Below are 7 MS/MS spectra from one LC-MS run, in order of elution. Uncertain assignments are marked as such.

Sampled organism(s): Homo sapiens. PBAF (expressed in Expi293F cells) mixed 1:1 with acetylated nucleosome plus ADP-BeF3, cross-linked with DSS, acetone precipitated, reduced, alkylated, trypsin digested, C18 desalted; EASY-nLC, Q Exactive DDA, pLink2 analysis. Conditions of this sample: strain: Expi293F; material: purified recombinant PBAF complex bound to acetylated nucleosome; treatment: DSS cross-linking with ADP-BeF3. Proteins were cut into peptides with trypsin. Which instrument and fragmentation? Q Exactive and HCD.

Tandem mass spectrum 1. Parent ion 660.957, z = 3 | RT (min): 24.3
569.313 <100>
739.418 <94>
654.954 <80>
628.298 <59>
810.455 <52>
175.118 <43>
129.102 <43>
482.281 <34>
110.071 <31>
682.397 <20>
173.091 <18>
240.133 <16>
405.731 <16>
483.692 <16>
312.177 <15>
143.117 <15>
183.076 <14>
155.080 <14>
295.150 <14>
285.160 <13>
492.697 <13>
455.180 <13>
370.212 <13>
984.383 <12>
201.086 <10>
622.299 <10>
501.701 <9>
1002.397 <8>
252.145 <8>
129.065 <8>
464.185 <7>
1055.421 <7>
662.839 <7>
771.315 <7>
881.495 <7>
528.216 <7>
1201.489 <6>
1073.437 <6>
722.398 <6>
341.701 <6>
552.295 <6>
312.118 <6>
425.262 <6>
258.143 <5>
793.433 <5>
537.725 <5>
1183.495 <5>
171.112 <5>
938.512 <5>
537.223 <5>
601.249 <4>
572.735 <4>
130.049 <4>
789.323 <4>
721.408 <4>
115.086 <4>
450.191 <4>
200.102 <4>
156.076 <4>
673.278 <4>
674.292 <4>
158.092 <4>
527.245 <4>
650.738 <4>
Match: EAEKSEDS(ph)SGAAGLSGLHR
Conf.: tentative
Other possibilities: EAEKSEDSS(ph)GAAGLSGLHR (tentative)
Organism: Homo sapiens
Fragment ions for the first candidate: 569.313 = y(5), 739.418 = y(7), 654.954 = precursor-H2O+++, 628.298 = precursor-H3PO4+++, 810.455 = y(8), 175.118 = y(1), 482.281 = y(4), 110.071 = imm(H), 682.397 = y(6), 173.091 = a(2), 240.133 = internal EK-H2O, 405.731 = y(8)++, 312.177 = y(2), 143.117 = internal GL-CO, 183.076 = b(2)-H2O, 295.150 = y(2)-NH3, 285.160 = y(5)++, 370.212 = y(7)++, 201.086 = b(2), 501.701 = b(10)-H3PO4++, 1002.397 = b(10)-H3PO4, 129.065 = internal GA, 771.315 = b(7)-H2O, 881.495 = y(9), 1201.489 = b(13)-H3PO4, 1073.437 = b(11)-H3PO4, 722.398 = y(7)-NH3, 341.701 = y(6)++, 312.118 = b(3)-H2O, 425.262 = y(3), 258.143 = internal EK, 793.433 = y(8)-NH3, 537.725 = b(11)-H3PO4++ isotope, 171.112 = internal GL, 938.512 = y(10), 537.223 = b(11)-H3PO4++, 601.249 = b(13)-H3PO4++, 572.735 = b(12)-H3PO4++, 789.323 = b(7), 721.408 = y(7)-H2O, 200.102 = internal GAA, 674.292 = b(6), 158.092 = y(1)-NH3, 527.245 = b(5)-H2O

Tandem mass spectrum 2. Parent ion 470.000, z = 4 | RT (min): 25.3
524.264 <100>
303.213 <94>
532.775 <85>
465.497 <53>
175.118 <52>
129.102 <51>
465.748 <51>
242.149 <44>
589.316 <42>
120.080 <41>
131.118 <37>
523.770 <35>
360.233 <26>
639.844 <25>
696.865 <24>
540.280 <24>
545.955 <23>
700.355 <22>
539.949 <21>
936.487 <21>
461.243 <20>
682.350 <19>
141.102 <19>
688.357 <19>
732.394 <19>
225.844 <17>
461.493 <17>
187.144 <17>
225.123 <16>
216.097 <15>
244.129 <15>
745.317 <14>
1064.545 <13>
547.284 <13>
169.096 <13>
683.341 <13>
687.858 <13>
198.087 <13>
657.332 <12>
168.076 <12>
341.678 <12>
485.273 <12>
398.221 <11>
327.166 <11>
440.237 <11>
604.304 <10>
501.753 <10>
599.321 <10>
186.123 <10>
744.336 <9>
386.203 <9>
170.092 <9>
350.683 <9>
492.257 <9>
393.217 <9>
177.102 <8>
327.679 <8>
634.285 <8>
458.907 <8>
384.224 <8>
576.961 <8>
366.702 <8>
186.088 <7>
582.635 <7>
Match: LQSGVNTLQGFK(cam)EDKR
Conf.: tentative
Other possibilities: LQSGVNTLQGFKEDK(cam)R (doubtful); LQSGVNTLQGFKE(cam)DKR (doubtful); LQSGVNTLQGFKED(cam)KR (doubtful)
Fragment ions for the first candidate: 524.264 = y(8)-NH3++, 303.213 = y(2), 532.775 = y(8)++, 465.497 = precursor-H2O++++, 175.118 = y(1), 465.748 = precursor-NH3++++, 242.149 = b(2), 589.316 = y(9)++, 120.080 = imm(F), 523.770 = y(8)-H2O++, 639.844 = y(10)++, 696.865 = y(11)++, 545.955 = y(14)+++, 700.355 = b(7), 936.487 = y(7), 682.350 = b(7)-H2O, 688.357 = y(11)-NH3++, 732.394 = y(5), 225.123 = b(2)-NH3, 216.097 = internal QS, 244.129 = internal DK, 1064.545 = y(8), 547.284 = y(4), 683.341 = b(7)-NH3, 687.858 = y(11)-H2O++, 198.087 = internal QS-H2O, 485.273 = b(5), 440.237 = y(6)++, 599.321 = b(6), 386.203 = b(4), 393.217 = y(9)+++, 366.702 = y(5)++, 186.088 = internal QG

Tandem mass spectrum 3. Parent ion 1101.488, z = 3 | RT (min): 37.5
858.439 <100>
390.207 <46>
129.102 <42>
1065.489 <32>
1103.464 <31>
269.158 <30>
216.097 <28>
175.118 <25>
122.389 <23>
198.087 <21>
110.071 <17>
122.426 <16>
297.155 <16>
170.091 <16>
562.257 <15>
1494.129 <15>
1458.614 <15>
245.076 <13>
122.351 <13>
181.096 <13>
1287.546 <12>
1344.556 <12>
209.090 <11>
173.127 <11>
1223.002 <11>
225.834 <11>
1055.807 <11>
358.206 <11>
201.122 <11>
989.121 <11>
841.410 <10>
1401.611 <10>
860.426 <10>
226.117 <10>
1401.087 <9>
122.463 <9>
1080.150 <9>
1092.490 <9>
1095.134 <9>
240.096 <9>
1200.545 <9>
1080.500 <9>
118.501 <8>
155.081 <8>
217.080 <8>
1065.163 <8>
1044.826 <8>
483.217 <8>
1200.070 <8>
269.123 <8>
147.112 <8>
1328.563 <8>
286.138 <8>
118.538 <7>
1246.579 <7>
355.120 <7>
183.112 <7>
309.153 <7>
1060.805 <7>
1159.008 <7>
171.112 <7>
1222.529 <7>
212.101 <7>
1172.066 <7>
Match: no confident match

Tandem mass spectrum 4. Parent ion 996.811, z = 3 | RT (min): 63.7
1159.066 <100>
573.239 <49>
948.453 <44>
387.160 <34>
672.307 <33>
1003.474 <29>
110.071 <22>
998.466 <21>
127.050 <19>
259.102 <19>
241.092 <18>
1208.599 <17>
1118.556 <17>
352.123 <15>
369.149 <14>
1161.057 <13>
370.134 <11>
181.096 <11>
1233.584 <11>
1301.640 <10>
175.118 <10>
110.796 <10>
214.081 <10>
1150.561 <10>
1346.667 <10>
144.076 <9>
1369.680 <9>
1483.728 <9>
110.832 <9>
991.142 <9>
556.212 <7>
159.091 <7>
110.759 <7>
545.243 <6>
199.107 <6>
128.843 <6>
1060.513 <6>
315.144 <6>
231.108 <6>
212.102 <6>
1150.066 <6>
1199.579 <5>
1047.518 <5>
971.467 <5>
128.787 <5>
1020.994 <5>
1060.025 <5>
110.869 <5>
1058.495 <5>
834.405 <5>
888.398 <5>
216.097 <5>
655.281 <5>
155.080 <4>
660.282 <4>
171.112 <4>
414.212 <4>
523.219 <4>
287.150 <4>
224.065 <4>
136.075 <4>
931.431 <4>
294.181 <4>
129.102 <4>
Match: (cam)-NSQWVPTLPNSSHHLDAVPC(cam)STTINR
Conf.: leaning
Fragment ions: 1159.066 = y(21)++, 573.239 = b(4), 948.453 = y(8), 387.160 = b(3), 672.307 = b(5), 1003.474 = y(18)++, 110.071 = imm(H), 259.102 = b(2), 241.092 = b(2)-H2O, 1208.599 = y(22)++, 1118.556 = y(10), 369.149 = b(3)-H2O, 370.134 = b(3)-NH3, 181.096 = internal PT-H2O, 1233.584 = y(11), 1301.640 = y(23)++, 175.118 = y(1), 1150.561 = y(21)-NH3++, 1346.667 = y(12), 144.076 = a(1), 1483.728 = y(13), 991.142 = precursor-NH3+++, 556.212 = b(4)-NH3, 159.091 = imm(W), 545.243 = a(4), 199.107 = internal PT, 1060.513 = b(19)-H2O++, 315.144 = internal QW, 231.108 = a(2), 212.102 = internal PN, 1150.066 = y(21)-H2O++, 1047.518 = y(9), 971.467 = b(17)++, 1020.994 = b(18)++, 1060.025 = y(19)++, 216.097 = internal SQ, 655.281 = b(5)-NH3, 660.282 = internal PNSSHH, 171.112 = internal AV, 414.212 = internal QWV, 287.150 = internal QW-CO, 931.431 = y(8)-NH3

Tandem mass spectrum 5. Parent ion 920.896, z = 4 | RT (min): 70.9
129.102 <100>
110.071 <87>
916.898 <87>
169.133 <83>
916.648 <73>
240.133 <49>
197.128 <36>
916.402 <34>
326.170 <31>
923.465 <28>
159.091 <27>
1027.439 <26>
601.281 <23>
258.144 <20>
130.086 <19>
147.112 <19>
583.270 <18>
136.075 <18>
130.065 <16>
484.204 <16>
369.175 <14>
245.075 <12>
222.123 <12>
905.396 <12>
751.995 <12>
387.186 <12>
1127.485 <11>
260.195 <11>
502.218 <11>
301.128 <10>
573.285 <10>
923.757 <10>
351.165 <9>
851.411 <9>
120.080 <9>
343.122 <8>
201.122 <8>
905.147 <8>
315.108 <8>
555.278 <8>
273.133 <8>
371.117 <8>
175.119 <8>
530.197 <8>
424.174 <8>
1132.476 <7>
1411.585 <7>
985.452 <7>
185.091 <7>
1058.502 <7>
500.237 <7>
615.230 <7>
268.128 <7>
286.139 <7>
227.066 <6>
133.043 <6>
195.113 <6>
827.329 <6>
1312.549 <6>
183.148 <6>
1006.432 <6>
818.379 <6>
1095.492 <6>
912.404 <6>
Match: EKEDVPVEMSN(-nh3)GEPGC(cam)HYFEQLHYNDM(ox)WLK
Conf.: doubtful
Fragment ions: 129.102 = y(1)-H2O, 110.071 = imm(H), 916.898 = precursor-NH3++++ isotope, 169.133 = internal VP-CO, 916.648 = precursor-NH3++++, 240.133 = b(2)-H2O, 197.128 = internal VP, 916.402 = precursor-H2O++++, 326.170 = internal PVE, 159.091 = imm(W), 1027.439 = y(25)+++, 601.281 = b(5), 258.144 = b(2), 130.086 = y(1)-NH3, 147.112 = y(1), 583.270 = b(5)-H2O, 136.075 = imm(Y), 484.204 = b(4)-H2O, 369.175 = b(3)-H2O, 245.075 = internal ED, 751.995 = y(17)+++, 387.186 = b(3), 1127.485 = y(17)++, 260.195 = y(2), 502.218 = b(4), 301.128 = internal HY, 573.285 = a(5), 120.080 = imm(F), 273.133 = internal HY-CO, 371.117 = internal SN(-nh3)GE, 530.197 = internal HYND, 985.452 = y(7), 185.091 = b(3)-H2O++, 1058.502 = y(8)-CH4SO, 615.230 = internal PGC(cam)HY, 227.066 = internal ED-H2O, 133.043 = imm(C(cam)), 1312.549 = y(21)++, 1095.492 = y(17)-CH4SO++

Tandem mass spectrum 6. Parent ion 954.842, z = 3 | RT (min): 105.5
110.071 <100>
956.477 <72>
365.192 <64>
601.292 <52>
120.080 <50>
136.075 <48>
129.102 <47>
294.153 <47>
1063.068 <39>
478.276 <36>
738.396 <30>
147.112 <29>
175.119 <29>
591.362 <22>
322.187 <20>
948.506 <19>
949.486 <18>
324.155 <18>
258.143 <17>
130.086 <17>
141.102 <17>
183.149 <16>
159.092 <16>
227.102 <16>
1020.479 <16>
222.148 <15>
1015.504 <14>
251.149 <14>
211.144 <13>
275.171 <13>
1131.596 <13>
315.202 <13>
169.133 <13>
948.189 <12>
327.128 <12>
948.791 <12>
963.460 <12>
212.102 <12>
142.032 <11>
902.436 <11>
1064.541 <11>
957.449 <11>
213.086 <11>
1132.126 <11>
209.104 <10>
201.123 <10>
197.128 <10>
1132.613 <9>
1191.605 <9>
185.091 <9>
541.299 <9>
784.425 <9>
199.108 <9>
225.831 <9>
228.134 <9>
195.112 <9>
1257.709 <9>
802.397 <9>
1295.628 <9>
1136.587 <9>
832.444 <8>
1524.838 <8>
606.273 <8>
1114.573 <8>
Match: (carb)-LHALLM(ox)PPEPIIINHVISVDPNDQK
Conf.: tentative
Fragment ions: 110.071 = imm(H), 365.192 = b(3), 601.292 = y(5), 129.102 = a(1), 294.153 = b(2), 1063.068 = y(19)++, 478.276 = b(4), 738.396 = b(6), 147.112 = y(1), 591.362 = b(5), 322.187 = internal HAL, 324.155 = internal PPE, 258.143 = y(2)-NH3, 130.086 = y(1)-NH3, 183.149 = internal PI-CO, 227.102 = internal PE, 1015.504 = y(9), 211.144 = internal PI, 275.171 = y(2), 327.128 = internal DPN, 212.102 = internal PN, 213.086 = internal DP, 209.104 = internal HA, 201.123 = internal IS, 185.091 = internal DP-CO, 199.108 = internal PE-CO, 228.134 = internal IN, 195.112 = internal PP, 1136.587 = y(20)++, 1114.573 = y(10)

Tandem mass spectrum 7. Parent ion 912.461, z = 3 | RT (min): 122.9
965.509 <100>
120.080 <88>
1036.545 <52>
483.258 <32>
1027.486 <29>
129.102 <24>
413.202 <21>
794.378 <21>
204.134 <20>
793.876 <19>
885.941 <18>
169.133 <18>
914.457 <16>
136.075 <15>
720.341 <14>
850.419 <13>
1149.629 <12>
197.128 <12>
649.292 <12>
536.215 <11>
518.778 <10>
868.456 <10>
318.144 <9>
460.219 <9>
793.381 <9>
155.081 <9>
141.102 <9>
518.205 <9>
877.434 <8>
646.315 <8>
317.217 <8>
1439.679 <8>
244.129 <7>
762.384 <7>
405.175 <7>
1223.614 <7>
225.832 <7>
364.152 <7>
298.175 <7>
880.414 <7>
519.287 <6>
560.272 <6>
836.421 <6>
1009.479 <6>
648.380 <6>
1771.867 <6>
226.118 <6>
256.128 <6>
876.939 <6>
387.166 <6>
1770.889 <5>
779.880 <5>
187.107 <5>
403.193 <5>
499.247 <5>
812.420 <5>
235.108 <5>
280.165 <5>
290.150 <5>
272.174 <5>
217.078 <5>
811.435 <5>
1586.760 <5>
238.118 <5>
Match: not identified